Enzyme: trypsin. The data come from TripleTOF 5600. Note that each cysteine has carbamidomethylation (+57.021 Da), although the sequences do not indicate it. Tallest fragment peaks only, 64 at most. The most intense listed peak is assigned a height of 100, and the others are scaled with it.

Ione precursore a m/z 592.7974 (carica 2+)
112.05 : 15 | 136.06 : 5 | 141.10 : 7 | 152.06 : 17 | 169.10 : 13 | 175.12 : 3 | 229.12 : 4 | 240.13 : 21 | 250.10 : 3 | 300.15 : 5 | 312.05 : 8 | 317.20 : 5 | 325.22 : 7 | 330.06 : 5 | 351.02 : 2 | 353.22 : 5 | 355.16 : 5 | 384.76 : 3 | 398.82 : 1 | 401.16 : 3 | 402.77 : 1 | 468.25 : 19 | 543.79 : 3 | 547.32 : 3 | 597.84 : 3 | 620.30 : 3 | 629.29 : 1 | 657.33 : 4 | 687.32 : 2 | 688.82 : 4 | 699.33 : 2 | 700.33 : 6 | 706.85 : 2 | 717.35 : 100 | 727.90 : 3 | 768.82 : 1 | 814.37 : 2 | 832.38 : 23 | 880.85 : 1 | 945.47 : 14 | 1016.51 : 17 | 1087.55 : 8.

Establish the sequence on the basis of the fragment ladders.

For the precursor at m/z 592.7974 in charge state 2+, the neutral mass is 1183.580 Da.

y ladder, read from the C-terminal end, beginning with water plus a proton (19.018):
y1 175.12: +156.10 = R
y3 317.20: +142.08 = tentatively A + A
y ion 620.30: +303.10 = a stretch of undetermined residues
y ion 717.35: +97.05 = P
y ion 832.38: +115.03 = D
y ion 945.47: +113.09 = L/I
y ion 1016.51: +71.04 = A
y ion 1087.55: +71.04 = A
Gap between the last y ion and the whole peptide (MH+): 97.04 = P

Reading the b ions from the N-terminus, with a proton (1.007) as the start:
b2 169.10: +168.09 = a gap consistent with A + P
b3 240.13: +71.03 = A
b4 353.22: +113.09 = L/I
b5 468.25: +115.03 = D

Partial sequence: PAALDP[gap 303.10][gap 142.08]R. Any L could be I.

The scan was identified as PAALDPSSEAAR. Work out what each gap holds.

303.10: SSE, 303.107 by calculation
142.08: AA, 142.074 by calculation
The peptide's calculated mass is 1183.583 Da.

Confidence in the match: firm, 99%
Fragment annotation: 141.10 [a2], 169.10 [b2], 175.12 [y1], 240.13 [b3], 300.15 [internal-ALD], 317.20 [y3], 325.22 [a4], 353.22 [b4], 468.25 [b5], 620.30 [y6], 699.33 [y7-H2O], 700.33 [y7-NH3], 717.35 [y7], 814.37 [y8-H2O], 832.38 [y8], 945.47 [y9], 1016.51 [y10], 1087.55 [y11]